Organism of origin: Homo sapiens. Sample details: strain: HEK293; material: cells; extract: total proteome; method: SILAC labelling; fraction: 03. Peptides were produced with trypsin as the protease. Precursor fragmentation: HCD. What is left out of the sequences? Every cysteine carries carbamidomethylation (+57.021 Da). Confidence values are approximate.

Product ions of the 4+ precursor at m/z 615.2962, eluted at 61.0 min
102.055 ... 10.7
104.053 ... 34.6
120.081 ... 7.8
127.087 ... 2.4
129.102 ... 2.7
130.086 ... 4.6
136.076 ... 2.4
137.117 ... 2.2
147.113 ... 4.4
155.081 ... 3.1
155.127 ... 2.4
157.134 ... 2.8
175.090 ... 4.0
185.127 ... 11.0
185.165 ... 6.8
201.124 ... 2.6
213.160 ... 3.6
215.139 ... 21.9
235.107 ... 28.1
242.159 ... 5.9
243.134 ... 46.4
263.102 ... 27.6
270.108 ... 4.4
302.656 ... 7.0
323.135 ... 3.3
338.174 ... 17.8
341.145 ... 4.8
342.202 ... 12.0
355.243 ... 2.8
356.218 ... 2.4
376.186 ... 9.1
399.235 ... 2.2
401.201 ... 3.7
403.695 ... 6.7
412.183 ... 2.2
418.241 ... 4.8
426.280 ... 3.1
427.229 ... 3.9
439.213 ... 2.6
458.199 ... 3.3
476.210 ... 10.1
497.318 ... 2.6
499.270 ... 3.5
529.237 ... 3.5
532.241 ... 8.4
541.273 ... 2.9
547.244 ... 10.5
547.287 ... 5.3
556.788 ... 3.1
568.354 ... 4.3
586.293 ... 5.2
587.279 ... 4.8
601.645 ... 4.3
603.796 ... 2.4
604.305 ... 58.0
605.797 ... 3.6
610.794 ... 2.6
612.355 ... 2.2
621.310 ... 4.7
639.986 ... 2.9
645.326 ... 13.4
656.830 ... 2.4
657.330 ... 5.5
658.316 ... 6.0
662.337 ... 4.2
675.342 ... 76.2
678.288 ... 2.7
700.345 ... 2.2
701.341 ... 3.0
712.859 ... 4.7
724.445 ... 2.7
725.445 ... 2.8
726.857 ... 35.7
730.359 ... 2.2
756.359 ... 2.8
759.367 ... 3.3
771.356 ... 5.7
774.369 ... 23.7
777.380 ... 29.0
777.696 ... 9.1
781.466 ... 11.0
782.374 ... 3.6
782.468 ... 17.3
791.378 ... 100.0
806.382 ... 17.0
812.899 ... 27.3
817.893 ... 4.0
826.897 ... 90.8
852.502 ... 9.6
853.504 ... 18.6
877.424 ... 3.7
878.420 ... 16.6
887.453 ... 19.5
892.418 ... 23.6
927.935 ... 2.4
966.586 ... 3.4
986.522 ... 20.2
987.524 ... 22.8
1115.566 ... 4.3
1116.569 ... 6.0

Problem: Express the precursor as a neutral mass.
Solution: 2457.156 Da = 4 × (m/z − 1.00728).

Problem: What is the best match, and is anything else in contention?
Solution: [-17.0265]-QASAAEDRIRELEEAMAGERDK
Confidence: very strong, 99%

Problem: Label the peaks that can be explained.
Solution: 791.378 [b14++], 826.897 [b15++], 675.342 [y6], 604.305 [y5], 243.134 [internal-EL], 726.857 [b13++], 104.053 [imm M], 892.418 [b16++], 215.139 [internal-EL-CO], 338.174 [y6++], 806.382 [y7], 102.055 [imm E], 302.656 [y5++], 403.695 [y7++], 658.316 [y6-NH3], 771.356 [b21+++], 657.330 [y6-H2O], 547.287 [y4], 586.293 [y5-H2O], 418.241 [y3], 341.145 [b4], 587.279 [y5-NH3], 130.086 [y1-NH3], 270.108 [b3], 147.113 [y1], 601.645 [y15+++], 662.337 [b12++], 817.893 [b15-H2O++], 877.424 [y8], 605.797 [b11++], 782.374 [b14-H2O++], 759.367 [y20+++], 458.199 [internal-GERD], 323.135 [b4-H2O], 155.081 [a2], 541.273 [b10++], 639.986 [y16+++], 129.102 [y1-H2O], 439.213 [y8++], 610.794 [precursor-H2O++++], 927.935 [b17++], 412.183 [b5], 399.235 [internal-IRE], 730.359 [y19+++]

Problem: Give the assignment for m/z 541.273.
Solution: m/z 541.273 is due to b10++, that is, the first 10 residues (QASAAEDRIR), charge 2+.

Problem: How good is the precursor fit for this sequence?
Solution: theoretical_mz=615.2961; error=+0.1 ppm.